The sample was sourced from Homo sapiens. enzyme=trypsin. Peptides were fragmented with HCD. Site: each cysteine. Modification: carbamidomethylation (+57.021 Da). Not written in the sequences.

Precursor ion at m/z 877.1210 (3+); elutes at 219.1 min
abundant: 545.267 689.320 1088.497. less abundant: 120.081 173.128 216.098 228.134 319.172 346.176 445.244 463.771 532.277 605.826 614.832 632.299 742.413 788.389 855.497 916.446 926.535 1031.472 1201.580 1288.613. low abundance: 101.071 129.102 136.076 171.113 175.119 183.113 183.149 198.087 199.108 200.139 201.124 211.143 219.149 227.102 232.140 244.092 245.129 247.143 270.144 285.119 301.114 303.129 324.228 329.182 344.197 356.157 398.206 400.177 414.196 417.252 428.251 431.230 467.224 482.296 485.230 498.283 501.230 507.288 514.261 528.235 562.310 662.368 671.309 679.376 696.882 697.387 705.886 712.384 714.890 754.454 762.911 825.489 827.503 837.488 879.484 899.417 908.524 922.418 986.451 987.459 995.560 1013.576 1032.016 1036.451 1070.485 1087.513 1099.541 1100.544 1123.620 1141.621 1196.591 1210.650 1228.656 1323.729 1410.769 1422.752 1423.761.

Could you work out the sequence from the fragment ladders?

Precursor m/z 877.1210, charge 3+, neutral mass 2628.341 Da.

Start at 19.018 (water plus a proton) and follow the y series from the C-terminus:
y1 175.119: +156.101 = R
y2 232.140: +57.021 = G
y3 319.172: +87.032 = S
y5 545.267: +226.095 = a gap that may be E + P (this step gives no order)
y6 632.299: +87.032 = S
y7 689.320: +57.021 = G
y8 788.389: +99.069 = V
y9 916.446: +128.057 = Q
y10 1031.472: +115.026 = perhaps D
y11 1088.497: +57.025 = G
y12 1201.580: +113.083 = L/I
y13 1288.613: +87.033 = S
Step from the final y ion to the whole peptide (MH+): 1340.74 = residues left unassigned

b-ion series, N-terminus onward, starting at 1.007 (a proton):
b2 199.108: +198.101 = a gap that may be P + T (this step gives no order)
b3 346.176: +147.068 = F
b4 445.244: +99.068 = V
b5 532.277: +87.033 = S
b7 742.413: +210.136 = a gap that may be L/I + P (this step gives no order)
b8 855.497: +113.084 = L/I
b9 926.535: +71.038 = A
b11 1141.621: +215.086 = a gap that may be N + T, or Q + S (this step gives no order)
b12 1228.656: +87.035 = S

Joining the ladders at b 1228.656 and y 1288.613: 113.09 = L/I

Combined: {198.101}FVS{210.136}LA{215.086}SLSLG{115.026}QVGS{226.095}SGR. These steps give only the mass of each gap. Any L could be I.

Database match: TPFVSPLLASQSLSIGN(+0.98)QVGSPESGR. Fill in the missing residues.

198.101 Da is TP, whose residues add up to 198.100.
210.136 Da is PL, whose residues add up to 210.137.
215.086 Da is SQ, whose residues add up to 215.091.
115.026 Da is N(+0.98), whose residues add up to 115.027.
226.095 Da is PE, whose residues add up to 226.095.
Whole peptide: calculated 2628.340 Da, measured 2628.341.

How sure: 98%
Fragment matches: y1 +R at 175.119, y2 +G at 232.140, y3 +S at 319.172, y5 +PE at 545.267, y6 +S at 632.299, y7 +G at 689.320, y8 +V at 788.389, y9 +Q at 916.446, y10 +N(+0.98) at 1031.472, y11 +G at 1088.497, y12 +I at 1201.580, y13 +S at 1288.613, b2 +TP at 199.108, b3 +F at 346.176, b4 +V at 445.244, b5 +S at 532.277, b7 +PL at 742.413, b8 +L at 855.497, b9 +A at 926.535, b11 +SQ at 1141.621, b12 +S at 1228.656, y4-NH3(2+) at 216.098, y5-NH3 at 528.235, y7-H2O at 671.309, y9-NH3 at 899.417, y11-H2O at 1070.485, b5-H2O at 514.261, b8-H2O at 837.488, b9-H2O at 908.524, b10-H2O at 995.560, b11-H2O at 1123.620, b12-H2O at 1210.650, b13-H2O at 1323.729, b14-H2O at 1410.769, a2 at 171.113, a4 at 417.252, a8 at 827.503, SL-CO internal at 173.128, SL-H2O internal at 183.113, PL-CO internal at 183.149, QV-CO internal at 200.139, SL internal at 201.124, PL internal at 211.143, FV-CO internal at 219.149, PE internal at 227.102, QV internal at 228.134, N(+0.98)Q internal at 244.092, PF internal at 245.129, FV internal at 247.143, SQS-H2O internal at 285.119, GN(+0.98)Q internal at 301.114, SQS internal at 303.129, PLL internal at 324.228, QSL internal at 329.182, PFV internal at 344.197, IGN(+0.98)Q internal at 414.196, PFVS internal at 431.230, PLLAS internal at 482.296, Imm-Q at 101.071, Imm-F at 120.081